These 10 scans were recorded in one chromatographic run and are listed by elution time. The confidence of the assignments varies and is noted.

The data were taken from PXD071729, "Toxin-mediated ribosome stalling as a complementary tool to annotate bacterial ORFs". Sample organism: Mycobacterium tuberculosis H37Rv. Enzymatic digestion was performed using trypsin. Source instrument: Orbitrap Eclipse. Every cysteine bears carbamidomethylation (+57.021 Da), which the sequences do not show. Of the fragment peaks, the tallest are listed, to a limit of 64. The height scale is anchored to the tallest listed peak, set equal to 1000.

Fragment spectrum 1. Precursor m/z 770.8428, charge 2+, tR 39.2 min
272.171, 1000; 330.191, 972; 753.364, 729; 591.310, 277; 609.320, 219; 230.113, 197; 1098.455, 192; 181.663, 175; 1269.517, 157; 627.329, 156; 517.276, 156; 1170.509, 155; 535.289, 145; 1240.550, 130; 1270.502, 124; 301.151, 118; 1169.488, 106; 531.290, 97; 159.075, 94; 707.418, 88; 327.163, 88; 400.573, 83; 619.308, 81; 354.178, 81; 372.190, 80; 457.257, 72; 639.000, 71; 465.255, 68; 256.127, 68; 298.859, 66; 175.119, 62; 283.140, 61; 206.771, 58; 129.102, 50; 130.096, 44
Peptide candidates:
#1 SAAAAAGADEW[+15.9949]HDPR | 65%
Explained peaks:
mz,ion
272.17,y2+
230.11,b3+
1098.46,y9+
1269.52,b13+
1240.55,y11+
301.15,b4+
1169.49,y10+
159.08,b2+
354.18,b5-H2O+
372.19,b5+
175.12,y1+
283.14,b4-H2O+

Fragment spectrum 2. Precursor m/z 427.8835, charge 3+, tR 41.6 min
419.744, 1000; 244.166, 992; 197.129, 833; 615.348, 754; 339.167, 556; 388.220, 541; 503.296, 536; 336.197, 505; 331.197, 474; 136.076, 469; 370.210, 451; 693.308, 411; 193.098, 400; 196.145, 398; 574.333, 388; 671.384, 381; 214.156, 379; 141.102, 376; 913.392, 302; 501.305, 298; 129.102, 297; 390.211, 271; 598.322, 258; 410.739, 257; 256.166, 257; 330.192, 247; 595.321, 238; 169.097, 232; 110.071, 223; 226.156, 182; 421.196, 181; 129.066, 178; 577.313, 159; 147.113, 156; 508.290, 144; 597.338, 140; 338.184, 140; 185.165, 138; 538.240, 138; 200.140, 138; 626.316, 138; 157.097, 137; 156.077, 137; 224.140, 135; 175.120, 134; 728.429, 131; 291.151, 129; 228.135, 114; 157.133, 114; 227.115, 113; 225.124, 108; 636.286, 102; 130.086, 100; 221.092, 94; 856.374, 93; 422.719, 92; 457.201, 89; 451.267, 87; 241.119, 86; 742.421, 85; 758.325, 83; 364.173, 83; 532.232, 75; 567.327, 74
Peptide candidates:
#1 VGVIGYGSQGHAH | 99%
Mods: none | Molecular formula: C56H84N18O17 | From protein: Ketol-acid reductoisomerase (NADP(+)) (ilvC, P9WKJ7) | Position in protein: 21-33 | Protein's organism: Mycobacterium tuberculosis
Explained peaks:
mz,ion
136.08,imm. Y
693.31,y7+
913.39,y9+
129.10,a2+
256.17,b3+
110.07,imm. H
421.20,y4+
157.10,b2+
156.08,y1+
227.12,y2+
636.29,y6+
856.37,y8+
457.20,y9++
364.17,y3+
532.23,y5-NH3+

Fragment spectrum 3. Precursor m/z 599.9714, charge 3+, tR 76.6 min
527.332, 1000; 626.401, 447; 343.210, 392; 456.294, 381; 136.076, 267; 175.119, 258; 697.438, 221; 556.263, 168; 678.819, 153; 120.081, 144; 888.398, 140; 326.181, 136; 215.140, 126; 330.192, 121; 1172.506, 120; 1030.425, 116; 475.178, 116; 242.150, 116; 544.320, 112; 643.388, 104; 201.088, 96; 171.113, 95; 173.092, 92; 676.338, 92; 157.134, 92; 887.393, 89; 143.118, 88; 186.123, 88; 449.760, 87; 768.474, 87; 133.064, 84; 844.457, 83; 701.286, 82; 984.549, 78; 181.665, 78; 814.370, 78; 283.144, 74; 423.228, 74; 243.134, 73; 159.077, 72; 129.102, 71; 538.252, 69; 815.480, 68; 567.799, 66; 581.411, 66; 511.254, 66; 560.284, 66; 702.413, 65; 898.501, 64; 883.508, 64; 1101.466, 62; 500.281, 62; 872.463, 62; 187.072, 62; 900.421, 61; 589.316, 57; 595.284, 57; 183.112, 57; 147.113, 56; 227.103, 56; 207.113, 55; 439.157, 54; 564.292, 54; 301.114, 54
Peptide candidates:
#1 SSN[+0.9840]GQPEITDAAVALPAR | 90%
Mods: deamidation on N3 | Molecular formula: C75H124N22O29 | From protein: 3'-phosphoadenosine 5'-phosphate phosphatase (cysQ, P9WKJ1) | Position in protein: 117-134 | Protein's organism: Mycobacterium tuberculosis
Explained peaks:
mz,ion
527.33,y5+
626.40,y6+
343.21,y3+
456.29,y4+
175.12,y1+
697.44,y7+
556.26,internal-PEITD
326.18,y3-NH3+
215.14,internal-IT
1172.51,b12+
1030.43,b10+
475.18,b5+
242.15,internal-AAV
171.11,internal-AV
143.12,internal-AV-CO
768.47,y8+
984.55,y10+
243.13,internal-EI
159.08,internal-DA-CO
883.51,y9+
1101.47,b11+
187.07,internal-DA
227.10,internal-PE
301.11,internal-N[+0.9840]GQ

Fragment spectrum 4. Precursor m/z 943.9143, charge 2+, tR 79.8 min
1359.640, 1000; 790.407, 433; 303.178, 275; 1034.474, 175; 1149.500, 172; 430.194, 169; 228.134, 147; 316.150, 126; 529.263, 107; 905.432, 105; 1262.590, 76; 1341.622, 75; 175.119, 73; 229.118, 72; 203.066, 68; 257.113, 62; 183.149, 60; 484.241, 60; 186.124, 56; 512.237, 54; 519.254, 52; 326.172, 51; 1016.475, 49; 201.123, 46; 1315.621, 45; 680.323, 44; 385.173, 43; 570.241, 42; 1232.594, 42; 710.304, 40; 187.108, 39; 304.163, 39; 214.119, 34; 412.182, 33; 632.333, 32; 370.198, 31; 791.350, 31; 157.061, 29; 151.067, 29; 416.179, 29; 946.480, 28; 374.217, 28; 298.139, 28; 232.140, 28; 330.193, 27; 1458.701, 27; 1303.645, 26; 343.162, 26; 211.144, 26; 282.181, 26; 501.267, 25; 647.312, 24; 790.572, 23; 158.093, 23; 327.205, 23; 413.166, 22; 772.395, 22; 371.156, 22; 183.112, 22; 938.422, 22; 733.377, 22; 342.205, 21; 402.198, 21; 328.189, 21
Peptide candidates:
#1 DVIAAM[+15.9949]SDEFGLSDDER as its M+1 isotope | 35%
Explained peaks:
mz,ion
175.12,y1+
187.11,a2+
304.16,y2+
791.35,y7+
158.09,y1-NH3+
938.42,y8+
328.19,b3+

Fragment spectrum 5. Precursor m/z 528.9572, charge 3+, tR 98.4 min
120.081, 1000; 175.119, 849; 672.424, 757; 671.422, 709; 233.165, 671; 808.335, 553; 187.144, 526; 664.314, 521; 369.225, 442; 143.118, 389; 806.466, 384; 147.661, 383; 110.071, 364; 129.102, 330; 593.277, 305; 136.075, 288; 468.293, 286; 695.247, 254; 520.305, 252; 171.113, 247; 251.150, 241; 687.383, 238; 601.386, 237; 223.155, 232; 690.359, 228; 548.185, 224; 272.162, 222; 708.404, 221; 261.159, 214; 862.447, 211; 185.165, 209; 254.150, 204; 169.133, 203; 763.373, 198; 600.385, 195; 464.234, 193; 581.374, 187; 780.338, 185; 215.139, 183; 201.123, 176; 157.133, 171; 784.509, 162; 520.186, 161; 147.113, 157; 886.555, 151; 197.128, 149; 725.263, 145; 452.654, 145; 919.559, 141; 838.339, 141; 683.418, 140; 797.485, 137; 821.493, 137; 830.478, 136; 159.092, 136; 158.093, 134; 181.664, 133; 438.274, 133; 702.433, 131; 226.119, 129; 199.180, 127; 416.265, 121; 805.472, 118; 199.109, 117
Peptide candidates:
#1 APQIVAGALVAEASMR as its M+1 isotope | 80%
Explained peaks:
mz,ion
175.12,y1+
664.31,y6+
593.28,y5+
708.40,b8+
763.37,y7+
464.23,y4+
821.49,b9+
158.09,y1-NH3+

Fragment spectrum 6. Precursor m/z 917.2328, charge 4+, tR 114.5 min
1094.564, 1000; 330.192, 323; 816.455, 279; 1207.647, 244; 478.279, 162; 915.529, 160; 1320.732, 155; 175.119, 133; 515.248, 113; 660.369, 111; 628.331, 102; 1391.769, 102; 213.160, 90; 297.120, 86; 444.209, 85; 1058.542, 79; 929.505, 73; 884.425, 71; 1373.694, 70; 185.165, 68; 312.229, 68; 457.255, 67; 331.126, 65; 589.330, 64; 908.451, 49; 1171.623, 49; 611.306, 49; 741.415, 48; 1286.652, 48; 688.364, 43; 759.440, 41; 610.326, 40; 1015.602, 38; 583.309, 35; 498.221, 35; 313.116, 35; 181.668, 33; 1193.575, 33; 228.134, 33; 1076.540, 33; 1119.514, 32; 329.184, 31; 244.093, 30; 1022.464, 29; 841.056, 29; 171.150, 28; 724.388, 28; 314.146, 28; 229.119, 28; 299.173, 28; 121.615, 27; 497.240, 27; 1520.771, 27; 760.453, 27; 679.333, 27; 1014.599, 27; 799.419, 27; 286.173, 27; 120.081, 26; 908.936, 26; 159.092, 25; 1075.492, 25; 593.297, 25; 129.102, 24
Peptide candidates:
#1 VLVVEDTSTTGNSALTAVHAVQDVGGEVVGVATVVDR as its M+1 isotope | 90%
Mods: none | Molecular formula: C156H262N44O57 | From protein: Orotate phosphoribosyltransferase (pyrE, P9WHK9) | Position in protein: 116-152 | Protein's organism: Mycobacterium tuberculosis
Explained peaks:
mz,ion
816.46,y8+
915.53,y9+
175.12,y1+
660.37,y6+
213.16,b2+
185.17,a2+
312.23,b3+
589.33,y5+
759.44,y7+
1015.60,y10+ isotope
228.13,internal-GVA
329.18,internal-GVAT
244.09,internal-GGE
299.17,internal-AVQ
1014.60,y10+

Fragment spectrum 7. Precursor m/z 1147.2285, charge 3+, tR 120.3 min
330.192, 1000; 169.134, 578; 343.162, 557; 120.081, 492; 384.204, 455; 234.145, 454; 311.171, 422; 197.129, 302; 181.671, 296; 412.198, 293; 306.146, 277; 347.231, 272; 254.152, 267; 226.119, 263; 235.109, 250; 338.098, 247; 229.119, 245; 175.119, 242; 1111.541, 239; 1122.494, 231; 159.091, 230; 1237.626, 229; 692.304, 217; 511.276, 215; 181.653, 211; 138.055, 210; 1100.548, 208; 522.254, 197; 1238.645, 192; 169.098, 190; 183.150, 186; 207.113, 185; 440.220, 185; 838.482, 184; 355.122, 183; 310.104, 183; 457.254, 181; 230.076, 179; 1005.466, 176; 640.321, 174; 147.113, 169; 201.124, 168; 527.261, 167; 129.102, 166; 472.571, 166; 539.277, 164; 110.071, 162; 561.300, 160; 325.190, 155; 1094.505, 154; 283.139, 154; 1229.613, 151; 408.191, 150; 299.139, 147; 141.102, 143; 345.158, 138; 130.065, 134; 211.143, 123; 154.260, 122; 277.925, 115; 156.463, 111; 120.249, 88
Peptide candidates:
#1 IDNPVGGFSFALPAGWVESDAAHFDYGSALLSK as its M+1 isotope | 90%
Mods: none | Molecular formula: C159H228N38O48 | From protein: Alanine and proline-rich secreted protein Apa (apa, P9WIR7) | Position in protein: 113-145 | Protein's organism: Mycobacterium tuberculosis
Explained peaks:
mz,ion
343.16,b3+
120.08,imm. F
234.15,y2+
311.17,internal-NPV
412.20,internal-PAGW
306.15,internal-SFA
347.23,y3+
254.15,internal-PVG
226.12,internal-PAG
229.12,b2+
159.09,imm. W
1237.63,y11+
522.25,b5-NH3+
440.22,b4+
147.11,y1+
201.12,a2+
129.10,y1-H2O+
539.28,b5+
110.07,imm. H

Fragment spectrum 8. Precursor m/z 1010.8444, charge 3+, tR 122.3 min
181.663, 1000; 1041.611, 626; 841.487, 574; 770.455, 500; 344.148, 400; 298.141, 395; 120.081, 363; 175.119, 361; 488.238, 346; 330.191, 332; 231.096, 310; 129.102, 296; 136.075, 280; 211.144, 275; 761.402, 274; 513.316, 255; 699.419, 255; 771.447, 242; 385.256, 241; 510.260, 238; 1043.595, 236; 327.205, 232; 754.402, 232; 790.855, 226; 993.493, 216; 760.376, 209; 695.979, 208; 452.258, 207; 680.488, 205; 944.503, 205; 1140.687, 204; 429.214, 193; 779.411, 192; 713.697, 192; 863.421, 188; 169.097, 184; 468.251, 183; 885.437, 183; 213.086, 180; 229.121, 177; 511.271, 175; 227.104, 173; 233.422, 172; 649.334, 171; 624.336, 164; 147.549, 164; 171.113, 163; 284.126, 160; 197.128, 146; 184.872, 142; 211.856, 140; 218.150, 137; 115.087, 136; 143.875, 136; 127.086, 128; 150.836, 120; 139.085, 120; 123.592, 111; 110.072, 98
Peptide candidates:
#1 VEDLAGMDVFQGCPAEGLVSLAASVQPLR as its M+1 isotope | 90%
Mods: only the fixed ones | Molecular formula: C131H213N35O43S2 | From protein: Acetyltransferase Pat (Rv0998, O05581) | Position in protein: 12-40 | Protein's organism: Mycobacterium tuberculosis
Explained peaks:
mz,ion
1041.61,y10+
841.49,y8+
770.46,y7+
344.15,b3+
298.14,internal-PAE
120.08,imm. F
175.12,y1+
513.32,y4+
699.42,y6+
385.26,y3+
510.26,b5-H2O+
1140.69,y11+
468.25,internal-PAEGL
229.12,b2+

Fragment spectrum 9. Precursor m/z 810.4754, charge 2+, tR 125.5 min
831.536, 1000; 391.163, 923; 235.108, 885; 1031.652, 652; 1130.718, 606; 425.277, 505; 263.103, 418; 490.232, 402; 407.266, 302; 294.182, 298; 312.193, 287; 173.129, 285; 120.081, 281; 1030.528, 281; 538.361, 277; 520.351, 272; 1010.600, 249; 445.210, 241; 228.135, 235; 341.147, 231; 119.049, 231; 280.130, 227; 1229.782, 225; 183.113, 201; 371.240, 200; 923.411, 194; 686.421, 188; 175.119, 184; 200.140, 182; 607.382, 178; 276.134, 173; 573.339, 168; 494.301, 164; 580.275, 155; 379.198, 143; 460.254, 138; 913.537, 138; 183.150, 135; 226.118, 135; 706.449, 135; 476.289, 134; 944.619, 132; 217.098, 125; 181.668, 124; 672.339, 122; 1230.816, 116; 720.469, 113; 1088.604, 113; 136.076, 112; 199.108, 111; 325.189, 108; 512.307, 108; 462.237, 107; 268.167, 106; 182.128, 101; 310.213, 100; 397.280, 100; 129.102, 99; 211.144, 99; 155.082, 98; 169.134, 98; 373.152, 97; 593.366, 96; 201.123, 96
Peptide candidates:
#1 N[+0.9840]FQVVSIPTLILFK | 98%
Mods: deamidation on N1 | Molecular formula: C79H126N16O20 | From protein: Thioredoxin (trxA, P9WG67) | Position in protein: 74-87 | Protein's organism: Mycobacterium tuberculosis
Explained peaks:
mz,ion
831.54,y7+
391.16,b3+
235.11,a2+
1031.65,y9+
1130.72,y10+
425.28,internal-IPTL
263.10,b2+
490.23,b4+
407.27,y3+
294.18,y2+
312.19,internal-IPT
173.13,internal-SI-CO
120.08,imm. F
538.36,internal-PTLIL
520.35,y4+
228.14,internal-QV
1229.78,y11+
183.11,internal-SI-H2O
200.14,internal-QV-CO
276.13,internal-FQ
183.15,internal-IP-CO
944.62,y8+
199.11,internal-PT
462.24,a4+
129.10,y1-H2O+
211.14,internal-IP
373.15,b3-H2O+
201.12,internal-SI

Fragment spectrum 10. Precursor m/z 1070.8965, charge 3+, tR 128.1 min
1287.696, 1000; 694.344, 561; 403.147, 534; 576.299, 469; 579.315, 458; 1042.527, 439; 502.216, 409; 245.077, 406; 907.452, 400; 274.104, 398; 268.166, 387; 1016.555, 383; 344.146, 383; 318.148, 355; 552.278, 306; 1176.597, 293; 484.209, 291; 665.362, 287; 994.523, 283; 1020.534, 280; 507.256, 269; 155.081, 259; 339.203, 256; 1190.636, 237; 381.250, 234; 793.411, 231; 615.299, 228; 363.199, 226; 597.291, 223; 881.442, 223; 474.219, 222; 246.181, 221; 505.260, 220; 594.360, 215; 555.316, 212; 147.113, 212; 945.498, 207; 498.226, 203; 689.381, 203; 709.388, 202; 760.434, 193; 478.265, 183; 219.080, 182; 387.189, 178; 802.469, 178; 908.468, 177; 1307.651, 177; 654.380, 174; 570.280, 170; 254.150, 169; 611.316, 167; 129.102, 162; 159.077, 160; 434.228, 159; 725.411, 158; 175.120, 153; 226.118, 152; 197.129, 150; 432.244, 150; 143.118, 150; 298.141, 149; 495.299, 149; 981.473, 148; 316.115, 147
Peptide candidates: no confident match